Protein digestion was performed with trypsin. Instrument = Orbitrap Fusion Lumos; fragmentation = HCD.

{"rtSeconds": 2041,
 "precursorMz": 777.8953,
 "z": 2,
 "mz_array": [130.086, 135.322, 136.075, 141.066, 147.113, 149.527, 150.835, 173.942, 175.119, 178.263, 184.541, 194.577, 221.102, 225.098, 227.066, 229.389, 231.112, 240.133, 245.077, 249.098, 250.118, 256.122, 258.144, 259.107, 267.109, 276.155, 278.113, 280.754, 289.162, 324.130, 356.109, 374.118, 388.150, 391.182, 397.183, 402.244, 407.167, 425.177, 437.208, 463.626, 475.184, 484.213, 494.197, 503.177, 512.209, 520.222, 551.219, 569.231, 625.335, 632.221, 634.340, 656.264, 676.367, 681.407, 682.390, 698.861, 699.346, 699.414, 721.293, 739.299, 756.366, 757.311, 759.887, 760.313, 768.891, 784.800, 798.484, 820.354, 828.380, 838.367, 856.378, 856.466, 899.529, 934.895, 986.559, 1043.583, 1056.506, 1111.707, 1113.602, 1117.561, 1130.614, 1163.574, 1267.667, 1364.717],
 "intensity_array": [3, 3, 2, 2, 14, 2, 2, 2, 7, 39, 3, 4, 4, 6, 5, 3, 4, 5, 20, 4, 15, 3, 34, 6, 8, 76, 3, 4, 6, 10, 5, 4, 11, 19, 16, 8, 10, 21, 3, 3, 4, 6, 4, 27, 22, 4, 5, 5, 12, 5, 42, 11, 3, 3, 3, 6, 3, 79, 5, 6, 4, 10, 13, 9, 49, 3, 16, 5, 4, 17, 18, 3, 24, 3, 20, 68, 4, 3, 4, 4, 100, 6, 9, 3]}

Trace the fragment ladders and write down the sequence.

The precursor is at m/z 777.8953, its charge is 2+, and its neutral mass is 1553.776 Da.

y series from the C-terminal end, starting value H2O + H+ (19.018):
y1 175.119: +156.101 = R
y2 289.162: +114.043 = N
y3 402.244: +113.082 = L/I
y ion 699.414: +297.170 = an unassigned stretch
y ion 798.484: +99.070 = V
y ion 899.529: +101.045 = T
y ion 986.559: +87.030 = S
y ion 1043.583: +57.024 = G
y ion 1130.614: +87.031 = S
y ion 1267.667: +137.053 = H
Gap between the last y ion and the whole peptide (MH+): 287.12 = maybe T + W; order not shown

The b-ion series, read from the N-terminus, with a start of 1.007 (one proton):
b ion 425.177: +424.170 = an unassigned stretch
b ion 512.209: +87.032 = S
b ion 569.231: +57.022 = G
b ion 656.264: +87.033 = S
b ion 757.311: +101.047 = T
b ion 856.378: +99.067 = V

These singly charged ions give only part of the sequence: [gap 287.12]HSGSTV[gap 297.170]LNR. Any L could be I.

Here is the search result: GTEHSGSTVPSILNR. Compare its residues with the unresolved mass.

GTE accounts for the 287.12 gap (calc. 287.112).
PSI accounts for the 297.170 gap (calc. 297.169).
Total: 1553.780 Da calculated, 1553.776 Da from the precursor.

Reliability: confident
Fragment matches:
  175.119 y1
  289.162 y2
  402.244 y3
  699.414 y6
  798.484 y7
  899.529 y8
  986.559 y9
  1043.583 y10
  1130.614 y11
  1267.667 y12
  634.340 y12(2+)
  698.861 y13(2+)
  425.177 b4
  512.209 b5
  569.231 b6
  656.264 b7
  757.311 b8
  856.378 b9
  681.407 y6-18
  682.390 y6-17
  625.335 y12-18(2+)
  141.066 b2-18
  407.167 b4-18
  494.197 b5-18
  551.219 b6-18
  739.299 b8-18
  838.367 b9-18
  397.183 a4
  484.213 a5
  828.380 a9
  768.891 precursor-18(2+)
  225.098 HS internal
  249.098 EH-18 internal
  267.109 EH internal